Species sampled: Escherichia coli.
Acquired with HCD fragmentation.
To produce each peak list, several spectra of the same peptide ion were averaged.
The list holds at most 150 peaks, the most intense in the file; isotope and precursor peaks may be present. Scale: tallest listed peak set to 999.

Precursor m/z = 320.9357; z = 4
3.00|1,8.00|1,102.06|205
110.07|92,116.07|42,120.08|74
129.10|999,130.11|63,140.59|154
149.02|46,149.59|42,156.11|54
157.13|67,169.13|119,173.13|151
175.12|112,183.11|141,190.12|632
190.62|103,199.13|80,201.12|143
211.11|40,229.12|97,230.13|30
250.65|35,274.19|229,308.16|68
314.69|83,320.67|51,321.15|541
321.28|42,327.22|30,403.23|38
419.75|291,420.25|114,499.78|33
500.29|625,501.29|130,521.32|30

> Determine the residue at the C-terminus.
It is arginine (R).

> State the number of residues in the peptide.
11 residues.

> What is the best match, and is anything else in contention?
EVPVEVKPEVR
Certainty: near certain

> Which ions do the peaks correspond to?
500.29 [y4] | 419.75 [y7-H2O++] | 274.19 [y2] | 102.06 [a1] | 201.12 [a2] | 501.29 [y4 iso1] | 420.25 [y7-H2O++ iso1] | 175.12 [y1] | 229.12 [b2] | 314.69 [y5++] | 308.16 [b3-H2O] | 211.11 [b2-H2O] | 403.23 [y3] | 250.65 [y4++] | 230.13 [b2 iso1]

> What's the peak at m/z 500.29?
For m/z 500.29, the assignment is y4: the last 4 residues (PEVR), charge 1+.

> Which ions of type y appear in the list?
y1, y2, y3, y4 and y5.